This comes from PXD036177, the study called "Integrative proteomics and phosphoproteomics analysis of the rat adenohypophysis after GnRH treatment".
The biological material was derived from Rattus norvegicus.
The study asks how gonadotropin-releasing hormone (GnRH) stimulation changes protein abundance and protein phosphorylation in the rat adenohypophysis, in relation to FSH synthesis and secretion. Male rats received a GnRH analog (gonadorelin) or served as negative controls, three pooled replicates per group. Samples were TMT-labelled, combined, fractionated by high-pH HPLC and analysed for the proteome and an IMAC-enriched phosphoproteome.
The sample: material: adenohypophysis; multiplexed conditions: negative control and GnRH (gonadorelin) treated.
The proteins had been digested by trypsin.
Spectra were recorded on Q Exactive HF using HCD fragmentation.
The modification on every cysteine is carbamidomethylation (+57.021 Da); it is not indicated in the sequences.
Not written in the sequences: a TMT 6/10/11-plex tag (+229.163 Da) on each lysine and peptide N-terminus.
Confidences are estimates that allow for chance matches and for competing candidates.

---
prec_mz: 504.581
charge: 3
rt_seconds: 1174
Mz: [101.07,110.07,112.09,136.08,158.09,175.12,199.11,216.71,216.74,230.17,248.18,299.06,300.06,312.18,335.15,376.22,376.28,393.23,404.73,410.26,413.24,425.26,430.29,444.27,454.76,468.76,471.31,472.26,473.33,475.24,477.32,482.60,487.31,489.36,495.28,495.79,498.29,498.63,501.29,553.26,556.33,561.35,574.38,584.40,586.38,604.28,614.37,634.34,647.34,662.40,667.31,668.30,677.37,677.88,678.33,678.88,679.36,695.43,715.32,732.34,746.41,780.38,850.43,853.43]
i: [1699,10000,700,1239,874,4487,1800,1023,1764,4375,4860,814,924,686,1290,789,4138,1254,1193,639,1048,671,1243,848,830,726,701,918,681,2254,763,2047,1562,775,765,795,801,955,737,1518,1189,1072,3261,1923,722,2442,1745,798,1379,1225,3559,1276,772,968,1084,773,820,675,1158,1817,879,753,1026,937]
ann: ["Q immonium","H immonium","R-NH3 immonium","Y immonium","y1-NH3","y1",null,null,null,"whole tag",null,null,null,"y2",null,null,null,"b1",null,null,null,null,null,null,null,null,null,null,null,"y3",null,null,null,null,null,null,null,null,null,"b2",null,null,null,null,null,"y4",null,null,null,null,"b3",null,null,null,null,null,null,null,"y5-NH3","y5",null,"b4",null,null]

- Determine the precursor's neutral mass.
  Result 1510.721 Da; calc: (m/z − 1.00728) × 3.

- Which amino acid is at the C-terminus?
  R = arginine.

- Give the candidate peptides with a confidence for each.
  - YCNLQEYHR (very strong)

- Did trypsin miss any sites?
  No.

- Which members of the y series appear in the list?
  y1, y2, y3, y4 and y5.

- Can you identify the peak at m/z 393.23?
  The signal at m/z 393.23 corresponds to b1, namely the first residue (Y), charge 1+.

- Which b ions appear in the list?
  b1, b2, b3 and b4.